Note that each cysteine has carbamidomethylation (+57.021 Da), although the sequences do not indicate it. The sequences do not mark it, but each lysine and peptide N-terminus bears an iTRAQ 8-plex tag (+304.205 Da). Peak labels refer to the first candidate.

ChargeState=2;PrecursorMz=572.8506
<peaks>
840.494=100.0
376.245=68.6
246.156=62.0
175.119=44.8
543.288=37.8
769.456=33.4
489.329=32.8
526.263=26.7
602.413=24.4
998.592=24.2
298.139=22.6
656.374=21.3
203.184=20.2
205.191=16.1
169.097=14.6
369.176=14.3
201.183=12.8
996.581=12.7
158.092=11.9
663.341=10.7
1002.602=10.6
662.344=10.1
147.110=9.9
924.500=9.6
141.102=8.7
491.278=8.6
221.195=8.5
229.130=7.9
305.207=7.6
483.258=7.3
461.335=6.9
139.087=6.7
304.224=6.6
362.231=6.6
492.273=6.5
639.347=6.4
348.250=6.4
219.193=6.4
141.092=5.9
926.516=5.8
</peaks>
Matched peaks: 141.102: internal PA-CO, 158.092: y1-NH3, 169.097: internal PA, 175.119: y1, 229.130: y2-NH3, 246.156: y2, 298.139: internal PAE, 348.250: a1, 369.176: internal PAEA, 376.245: b1, 461.335: a2, 489.329: b2, 526.263: y5-NH3, 543.288: y5, 602.413: b3, 639.347: y6-NH3, 656.374: y6, 769.456: y7
Peptide call: AILPAEAR
Match confidence: 99%
Elemental formula: C44[13C]7H89N14[15N]O14
Theoretical neutral mass: 1143.6919 Da
Explained intensity: 59%
Backbone bonds with an ion: 5 of 7
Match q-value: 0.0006
Precursor neutral mass: 1143.687 Da
Order not shown by the fragments: P4-E6

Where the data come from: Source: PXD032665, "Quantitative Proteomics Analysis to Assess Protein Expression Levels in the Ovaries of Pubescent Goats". Organism of origin: Capra hircus. The digest was prepared with trypsin. Instrument = Q Exactive HF.